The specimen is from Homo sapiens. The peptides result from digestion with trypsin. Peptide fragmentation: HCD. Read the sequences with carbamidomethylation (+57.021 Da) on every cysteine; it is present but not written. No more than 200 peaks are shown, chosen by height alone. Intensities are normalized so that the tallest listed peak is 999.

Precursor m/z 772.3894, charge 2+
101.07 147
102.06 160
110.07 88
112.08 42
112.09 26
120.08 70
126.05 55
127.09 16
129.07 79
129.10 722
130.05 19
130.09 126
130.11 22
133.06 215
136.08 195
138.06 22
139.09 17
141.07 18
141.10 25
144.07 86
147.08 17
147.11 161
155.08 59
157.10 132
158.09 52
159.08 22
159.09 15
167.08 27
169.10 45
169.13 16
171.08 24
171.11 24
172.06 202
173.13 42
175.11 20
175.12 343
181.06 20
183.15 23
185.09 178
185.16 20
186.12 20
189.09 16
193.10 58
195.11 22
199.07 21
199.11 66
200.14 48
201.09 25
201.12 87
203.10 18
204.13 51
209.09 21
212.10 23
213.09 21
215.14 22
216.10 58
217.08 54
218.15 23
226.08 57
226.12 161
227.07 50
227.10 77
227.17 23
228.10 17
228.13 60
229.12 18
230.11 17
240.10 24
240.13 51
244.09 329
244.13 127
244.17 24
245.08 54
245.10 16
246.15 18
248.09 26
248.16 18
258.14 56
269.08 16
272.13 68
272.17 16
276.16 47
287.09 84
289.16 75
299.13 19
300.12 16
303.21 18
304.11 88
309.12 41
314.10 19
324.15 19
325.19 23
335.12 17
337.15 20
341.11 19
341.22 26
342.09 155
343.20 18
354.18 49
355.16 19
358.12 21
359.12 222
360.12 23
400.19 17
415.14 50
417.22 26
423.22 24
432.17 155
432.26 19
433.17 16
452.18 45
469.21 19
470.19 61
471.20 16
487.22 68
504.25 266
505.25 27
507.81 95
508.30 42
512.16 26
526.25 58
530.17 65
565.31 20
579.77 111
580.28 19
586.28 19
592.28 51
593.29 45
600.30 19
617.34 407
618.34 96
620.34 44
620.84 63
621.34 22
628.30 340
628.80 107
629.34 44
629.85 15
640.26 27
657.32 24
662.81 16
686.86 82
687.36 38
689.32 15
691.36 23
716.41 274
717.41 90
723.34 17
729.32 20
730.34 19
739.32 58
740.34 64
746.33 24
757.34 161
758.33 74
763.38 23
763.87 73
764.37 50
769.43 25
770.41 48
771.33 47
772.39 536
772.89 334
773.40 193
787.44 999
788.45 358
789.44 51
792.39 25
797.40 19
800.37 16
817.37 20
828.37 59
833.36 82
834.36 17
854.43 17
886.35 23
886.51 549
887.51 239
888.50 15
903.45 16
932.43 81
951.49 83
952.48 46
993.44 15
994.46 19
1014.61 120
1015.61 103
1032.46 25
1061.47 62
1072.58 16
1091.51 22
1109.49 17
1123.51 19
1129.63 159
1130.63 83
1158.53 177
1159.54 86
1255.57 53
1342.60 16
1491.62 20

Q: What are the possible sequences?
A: (ac)-EDQDKVAVLSQNR
ID confidence: almost certain

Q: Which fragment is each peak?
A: 787.44: y7, 886.51: y8, 772.39: p 2+, 617.34: y5, 788.45: y7 13C, 175.12: y1, 772.89: p 2+ 13C, 244.09: DQ internal, 716.41: y6, 504.25: y4, 887.51: y8 13C, 359.12: DQD internal, 172.06: b1, 757.34: b6, 102.06: immonium E, 1129.63: y10, 101.07: immonium Q, 244.13: DK internal, 1014.61: y9, 1015.61: y9 13C, 618.34: y5 13C, 507.81: y9 2+, 717.41: y6 13C, 201.12: LS internal, 144.07: a1, 287.09: b2, 1130.63: y10 13C, 686.86: y12 2+, 289.16: y2, 758.33: b6 13C, 763.87: p-NH3 2+, 487.22: DQDK internal, 530.17: b4, 620.84: y11-NH3 2+, 828.37: b7, 216.10: SQ internal, 739.32: b6-H2O, 158.09: y1-NH3, 415.14: b3, 764.37: p-NH3 2+ 13C, 770.41: y7-NH3, 620.34: y11-H2O 2+, 629.34: y11 2+, 173.13: LS-CO internal, 687.36: y12 2+ 13C, 640.26: b5-H2O, 505.25: y4 13C, 417.22: y3, 112.09: immonium R-NH3, 512.16: b4-H2O, 769.43: y7-H2O, 171.11: VA internal, 360.12: DQD internal 13C, 763.38: p-H2O 2+, 621.34: y11-NH3 2+ 13C, 565.31: y10 2+, 600.30: y5-NH3, 343.20: DKV internal, 400.19: y3-NH3, 269.08: b2-H2O, 629.85: y11 2+ 13C
Apparently also in the isolation window: TTSPPEVSGYSYEK/2 at m/z 772.85, with 147.11: y1, 203.10: b2, 276.16: y2, 526.25: y4, 833.36: y7, 932.43: y8, 1158.53: y10